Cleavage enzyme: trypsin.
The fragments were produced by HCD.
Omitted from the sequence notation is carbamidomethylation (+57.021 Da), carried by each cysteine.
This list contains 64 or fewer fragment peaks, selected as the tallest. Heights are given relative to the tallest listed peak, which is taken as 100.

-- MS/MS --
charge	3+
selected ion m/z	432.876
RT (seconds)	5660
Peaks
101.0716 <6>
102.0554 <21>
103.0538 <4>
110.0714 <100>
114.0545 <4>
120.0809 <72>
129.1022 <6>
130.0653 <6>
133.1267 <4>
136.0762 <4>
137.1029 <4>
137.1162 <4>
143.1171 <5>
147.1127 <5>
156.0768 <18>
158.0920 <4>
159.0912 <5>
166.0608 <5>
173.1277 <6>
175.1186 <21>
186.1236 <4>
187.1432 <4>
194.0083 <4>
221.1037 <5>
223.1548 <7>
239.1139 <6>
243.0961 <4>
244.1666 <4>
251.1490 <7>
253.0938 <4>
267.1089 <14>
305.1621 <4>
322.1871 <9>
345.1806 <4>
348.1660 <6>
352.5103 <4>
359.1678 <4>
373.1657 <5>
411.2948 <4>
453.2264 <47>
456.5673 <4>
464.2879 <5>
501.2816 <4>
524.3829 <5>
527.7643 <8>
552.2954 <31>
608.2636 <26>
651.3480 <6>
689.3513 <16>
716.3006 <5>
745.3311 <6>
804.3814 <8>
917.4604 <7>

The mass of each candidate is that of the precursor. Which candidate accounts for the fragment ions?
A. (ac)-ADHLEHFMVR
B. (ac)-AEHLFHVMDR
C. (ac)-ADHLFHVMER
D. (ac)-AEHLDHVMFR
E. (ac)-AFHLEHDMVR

Answer: D ((ac)-AEHLDHVMFR).

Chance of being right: 99%
Matched peaks: 102.0554 -> imm E; 110.0714 -> imm H; 114.0545 -> b1; 120.0809 -> imm F; 158.0920 -> y1-NH3; 175.1186 -> y1; 223.1548 -> HL-CO internal; 239.1139 -> EH-CO internal; 243.0961 -> b2; 251.1490 -> HL internal; 253.0938 -> DH internal; 267.1089 -> EH internal; 305.1621 -> y2-NH3; 322.1871 -> y2; 345.1806 -> y5 2+; 373.1657 -> b6 2+; 453.2264 -> y3; 527.7643 -> y8 2+; 552.2954 -> y4; 608.2636 -> b5; 689.3513 -> y5; 745.3311 -> b6; 804.3814 -> y6; 917.4604 -> y7